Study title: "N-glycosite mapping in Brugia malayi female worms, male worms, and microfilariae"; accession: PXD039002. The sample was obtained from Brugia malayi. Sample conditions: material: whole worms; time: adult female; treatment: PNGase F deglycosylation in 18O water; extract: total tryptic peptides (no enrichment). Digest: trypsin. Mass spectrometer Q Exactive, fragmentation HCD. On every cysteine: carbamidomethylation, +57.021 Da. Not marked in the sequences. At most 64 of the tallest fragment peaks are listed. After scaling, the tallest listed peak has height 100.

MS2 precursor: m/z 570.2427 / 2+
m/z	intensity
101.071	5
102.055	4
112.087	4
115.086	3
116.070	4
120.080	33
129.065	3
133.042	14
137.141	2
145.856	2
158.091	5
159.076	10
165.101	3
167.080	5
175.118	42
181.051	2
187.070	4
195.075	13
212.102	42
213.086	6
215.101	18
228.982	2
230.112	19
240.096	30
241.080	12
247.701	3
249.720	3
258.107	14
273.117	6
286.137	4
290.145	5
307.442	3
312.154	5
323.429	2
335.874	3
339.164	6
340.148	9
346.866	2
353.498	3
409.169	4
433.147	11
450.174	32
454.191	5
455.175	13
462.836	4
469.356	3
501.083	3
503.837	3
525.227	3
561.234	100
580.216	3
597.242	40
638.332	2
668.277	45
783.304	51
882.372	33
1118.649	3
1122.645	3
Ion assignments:
y1: 175.118
y2: 290.145
y3: 450.174
y4: 597.242
y5: 668.277
y6: 783.304
y7: 882.372
b2: 258.107
y1-NH3: 158.091
y2-NH3: 273.117
y3-NH3: 433.147
y4-NH3: 580.216
b2-H2O: 240.096
b2-NH3: 241.080
b3-H2O: 339.164
b3-NH3: 340.148
b4-H2O: 454.191
b4-NH3: 455.175
b5-H2O: 525.227
a1: 101.071
a2: 230.112
precursor-H2O²⁺: 561.234
int(DA-CO): 159.076
int(DA): 187.070
int(VD): 215.101
int(VDA): 286.137
E immonium: 102.055
R-NH3 immonium: 112.087
F immonium: 120.080
C(cam) immonium: 133.042
Leading candidate: QEVDAFCDR (very strong)
PTMs: only the fixed ones
Chemical formula: C46H70N14O18S
Precursor error: -0.4 ppm
Explained intensity: 81%
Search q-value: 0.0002
Order not shown by the fragments: Q1-E2